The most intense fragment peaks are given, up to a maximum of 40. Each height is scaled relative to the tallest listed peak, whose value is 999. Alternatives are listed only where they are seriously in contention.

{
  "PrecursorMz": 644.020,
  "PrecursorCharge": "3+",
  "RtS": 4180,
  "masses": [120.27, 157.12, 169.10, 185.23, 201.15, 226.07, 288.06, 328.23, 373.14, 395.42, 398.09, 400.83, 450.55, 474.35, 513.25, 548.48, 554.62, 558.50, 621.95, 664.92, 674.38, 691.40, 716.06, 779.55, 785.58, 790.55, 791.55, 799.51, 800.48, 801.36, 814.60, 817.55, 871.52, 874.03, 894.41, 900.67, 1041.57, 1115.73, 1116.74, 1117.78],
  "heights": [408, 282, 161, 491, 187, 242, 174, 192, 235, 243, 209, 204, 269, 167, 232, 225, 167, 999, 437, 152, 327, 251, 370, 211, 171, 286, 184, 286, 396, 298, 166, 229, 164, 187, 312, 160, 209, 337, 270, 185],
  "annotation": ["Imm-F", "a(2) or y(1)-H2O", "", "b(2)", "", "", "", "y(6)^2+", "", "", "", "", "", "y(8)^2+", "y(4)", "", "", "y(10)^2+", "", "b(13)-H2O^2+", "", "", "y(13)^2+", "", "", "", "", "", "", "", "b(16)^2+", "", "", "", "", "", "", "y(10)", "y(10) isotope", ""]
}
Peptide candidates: {"LALSDFPAPAYEAAPLKR": "good"}
Molecular formula: C90H140N22O25
Monoisotopic mass: 1929.0360 Da
Cleavages seen: 7 of 17
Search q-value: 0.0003
Order not fixed by the main ion series: L1-A2, L3-D5, F6-A8, P9-A10, Y11-E12, P15-L16, K17-R18

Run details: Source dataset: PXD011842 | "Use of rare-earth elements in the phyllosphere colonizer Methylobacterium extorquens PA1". Organism(s): Methylorubrum extorquens PA1. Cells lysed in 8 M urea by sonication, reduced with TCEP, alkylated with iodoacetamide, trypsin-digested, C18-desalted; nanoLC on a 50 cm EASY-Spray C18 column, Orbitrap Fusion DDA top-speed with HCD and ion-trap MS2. Sample conditions: strain: PA1; material: bacterial cells. Digestion: trypsin. MS2 spectra: HCD, acquired on Orbitrap Fusion. Fragment masses are of low resolution, good to about 0.5 m/z.